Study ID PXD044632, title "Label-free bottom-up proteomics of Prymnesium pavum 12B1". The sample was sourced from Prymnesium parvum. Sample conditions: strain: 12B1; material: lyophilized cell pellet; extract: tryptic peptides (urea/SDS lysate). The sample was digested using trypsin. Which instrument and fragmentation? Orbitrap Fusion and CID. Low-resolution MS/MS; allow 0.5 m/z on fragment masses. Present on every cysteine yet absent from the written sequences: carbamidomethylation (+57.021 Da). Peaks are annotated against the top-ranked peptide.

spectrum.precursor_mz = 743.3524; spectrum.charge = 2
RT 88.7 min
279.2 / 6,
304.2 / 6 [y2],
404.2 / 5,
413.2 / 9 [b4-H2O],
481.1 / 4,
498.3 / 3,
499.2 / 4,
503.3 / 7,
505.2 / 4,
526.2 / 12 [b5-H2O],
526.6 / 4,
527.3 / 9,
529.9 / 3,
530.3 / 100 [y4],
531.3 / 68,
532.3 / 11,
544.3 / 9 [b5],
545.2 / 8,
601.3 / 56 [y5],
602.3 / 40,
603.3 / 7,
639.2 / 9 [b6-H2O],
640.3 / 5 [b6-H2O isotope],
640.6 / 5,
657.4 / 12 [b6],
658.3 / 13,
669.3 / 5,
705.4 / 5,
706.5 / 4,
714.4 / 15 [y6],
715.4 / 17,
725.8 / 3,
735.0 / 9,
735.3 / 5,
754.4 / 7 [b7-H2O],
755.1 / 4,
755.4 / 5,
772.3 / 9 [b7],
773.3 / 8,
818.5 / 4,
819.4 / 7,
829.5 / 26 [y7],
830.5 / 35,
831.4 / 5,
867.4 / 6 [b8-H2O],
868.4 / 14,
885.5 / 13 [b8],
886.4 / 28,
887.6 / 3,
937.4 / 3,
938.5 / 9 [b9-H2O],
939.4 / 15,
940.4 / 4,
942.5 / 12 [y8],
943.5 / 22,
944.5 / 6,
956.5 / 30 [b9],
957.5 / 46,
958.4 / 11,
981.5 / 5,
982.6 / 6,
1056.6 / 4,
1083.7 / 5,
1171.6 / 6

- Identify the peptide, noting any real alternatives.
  {"EGEDLLDLAPEER": "99%"}

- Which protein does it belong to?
  ABC transporter domain-containing protein (AB1Y20_015741, A0AB34K1U0), residues 107 to 119.

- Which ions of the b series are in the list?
  b5, b6, b7, b8 and b9.

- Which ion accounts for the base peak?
  The ion at m/z 530.3 is y4, corresponding to the last 4 residues (PEER), charge 1+.

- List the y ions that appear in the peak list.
  y2, y4, y5, y6, y7 and y8.